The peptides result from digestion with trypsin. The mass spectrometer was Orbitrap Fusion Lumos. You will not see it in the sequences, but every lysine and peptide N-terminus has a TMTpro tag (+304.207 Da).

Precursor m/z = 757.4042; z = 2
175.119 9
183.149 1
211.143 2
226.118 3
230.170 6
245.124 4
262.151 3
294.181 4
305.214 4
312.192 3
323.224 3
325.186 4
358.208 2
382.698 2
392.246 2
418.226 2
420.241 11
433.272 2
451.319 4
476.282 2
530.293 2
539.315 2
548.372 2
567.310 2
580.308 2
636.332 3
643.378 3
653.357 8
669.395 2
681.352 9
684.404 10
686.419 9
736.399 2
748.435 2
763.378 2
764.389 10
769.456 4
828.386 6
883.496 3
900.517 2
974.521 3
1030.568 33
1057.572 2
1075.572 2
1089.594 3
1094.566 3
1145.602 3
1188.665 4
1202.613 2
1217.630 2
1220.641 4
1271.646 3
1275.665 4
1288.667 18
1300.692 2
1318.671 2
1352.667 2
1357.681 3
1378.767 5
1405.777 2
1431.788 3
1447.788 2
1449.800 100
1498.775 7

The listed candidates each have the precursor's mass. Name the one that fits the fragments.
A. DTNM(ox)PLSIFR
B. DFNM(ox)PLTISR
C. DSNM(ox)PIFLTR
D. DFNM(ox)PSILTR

The answer is B. Series b and y, matched ions: 3 for A, 9 for B, 3 for C and 7 for D.

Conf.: 99%
Ions assigned: 175.119 y1; 245.124 y2-NH3; 262.151 y2; 294.181 internal-PLT-H2O; 305.214 intact tag; 312.192 internal-PLT; 358.208 y3-NH3; 392.246 a1; 420.241 b1; 476.282 y4; 539.315 a2; 567.310 b2; 653.357 a3; 669.395 y6-NH3; 681.352 b3; 686.419 y6; 764.389 b4-CH4SO; 769.456 y7-CH4SO; 828.386 b4; 883.496 y8-CH4SO; 974.521 b6-CH4SO; 1030.568 y9-CH4SO; 1075.572 b7-CH4SO; 1094.566 y9; 1188.665 b8-CH4SO